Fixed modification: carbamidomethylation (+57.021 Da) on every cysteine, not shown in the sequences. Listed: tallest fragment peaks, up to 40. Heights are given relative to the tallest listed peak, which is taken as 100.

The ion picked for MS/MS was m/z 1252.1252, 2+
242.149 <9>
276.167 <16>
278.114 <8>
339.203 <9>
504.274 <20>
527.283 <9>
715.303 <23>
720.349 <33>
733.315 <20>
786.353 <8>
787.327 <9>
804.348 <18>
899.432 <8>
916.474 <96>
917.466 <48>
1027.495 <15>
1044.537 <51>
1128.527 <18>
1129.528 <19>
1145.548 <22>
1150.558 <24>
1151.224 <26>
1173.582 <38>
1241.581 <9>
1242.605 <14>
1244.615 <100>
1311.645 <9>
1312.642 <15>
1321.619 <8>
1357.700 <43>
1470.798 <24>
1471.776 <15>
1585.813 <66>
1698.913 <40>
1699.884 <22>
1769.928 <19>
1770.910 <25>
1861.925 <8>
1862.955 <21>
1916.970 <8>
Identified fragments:
y2: 276.167
y4: 504.274
y6: 720.349
y8: 916.474
y9: 1044.537
y10: 1173.582
y11: 1244.615
y12: 1357.700
y13: 1470.798
y14: 1585.813
y15: 1698.913
y16: 1769.928
y17: 1916.970
b6: 733.315
b7: 804.348
b10: 1145.548
y9-17: 1027.495
b6-18: 715.303
b7-18: 786.353
b7-17: 787.327
b8-18: 899.432
b10-17: 1128.527
b11-17: 1241.581
b12-18: 1311.645
b12-17: 1312.642
prec-18^2+: 1242.605
b10-17 iso1: 1129.528
Best candidate: EVNENFAIDLIAEQPVSEVETR isolated at M+1 (90%)
Mods: none
Molecular formula: C108H172N28O40
Calculated mass: 2501.2286 Da
Matched intensity: 77%
Bonds covered: 13 of 21
Protein: NADH dehydrogenase [ubiquinone] iron-sulfur protein 6, mitochondrial (NDUFS6, O75380)
Order not shown by the fragments: E1-N5, P15-V16, S17-E18, V19-E20, T21-R22

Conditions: This one is from Homo sapiens. Sample details: material: cell lysate tryptic digest; method: 1D RP UHPLC-MS/MS, 600 min gradient. The protein sample was treated with trypsin for digestion. Acquired with HCD fragmentation.